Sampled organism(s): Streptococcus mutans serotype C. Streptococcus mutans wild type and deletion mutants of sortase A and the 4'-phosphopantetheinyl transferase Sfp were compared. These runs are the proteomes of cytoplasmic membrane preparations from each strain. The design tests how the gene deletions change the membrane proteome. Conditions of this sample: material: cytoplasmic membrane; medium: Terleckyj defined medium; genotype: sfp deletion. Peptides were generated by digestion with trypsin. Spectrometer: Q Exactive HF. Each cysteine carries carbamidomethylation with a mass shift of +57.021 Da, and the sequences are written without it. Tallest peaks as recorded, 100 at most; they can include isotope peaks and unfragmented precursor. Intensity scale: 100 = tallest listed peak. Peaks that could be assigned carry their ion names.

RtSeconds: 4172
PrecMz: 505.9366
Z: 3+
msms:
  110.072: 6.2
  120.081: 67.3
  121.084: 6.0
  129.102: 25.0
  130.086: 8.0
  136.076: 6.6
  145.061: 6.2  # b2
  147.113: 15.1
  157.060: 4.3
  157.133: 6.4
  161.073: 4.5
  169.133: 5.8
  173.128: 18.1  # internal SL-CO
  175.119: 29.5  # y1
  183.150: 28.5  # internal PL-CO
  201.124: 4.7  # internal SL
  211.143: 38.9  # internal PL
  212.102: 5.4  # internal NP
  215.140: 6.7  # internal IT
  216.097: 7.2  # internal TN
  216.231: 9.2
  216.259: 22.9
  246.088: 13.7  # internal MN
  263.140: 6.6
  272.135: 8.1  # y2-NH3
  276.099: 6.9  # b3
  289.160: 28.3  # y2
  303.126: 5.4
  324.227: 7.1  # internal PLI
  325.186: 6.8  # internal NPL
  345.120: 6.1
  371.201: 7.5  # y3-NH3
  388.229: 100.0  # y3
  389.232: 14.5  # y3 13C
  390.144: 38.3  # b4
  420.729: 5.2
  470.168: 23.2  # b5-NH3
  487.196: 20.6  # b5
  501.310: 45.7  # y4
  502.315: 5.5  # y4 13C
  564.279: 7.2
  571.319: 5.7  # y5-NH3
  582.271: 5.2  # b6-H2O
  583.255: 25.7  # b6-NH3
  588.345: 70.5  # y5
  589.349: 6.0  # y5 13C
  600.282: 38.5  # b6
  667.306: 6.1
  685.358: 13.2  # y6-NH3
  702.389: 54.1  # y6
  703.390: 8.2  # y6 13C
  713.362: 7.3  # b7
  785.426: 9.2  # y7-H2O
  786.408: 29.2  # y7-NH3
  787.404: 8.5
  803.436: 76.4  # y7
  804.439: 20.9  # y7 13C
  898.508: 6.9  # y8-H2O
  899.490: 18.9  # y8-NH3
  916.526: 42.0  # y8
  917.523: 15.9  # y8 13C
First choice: SGMNPLITNSLVNR
Chance of being right: 99%
Mods: none | Theoretical neutral mass: 1514.7875 Da | Mass error: +0.3 ppm | Cleavages seen: 12 of 13 | Residues the ladder does not order: S1-G2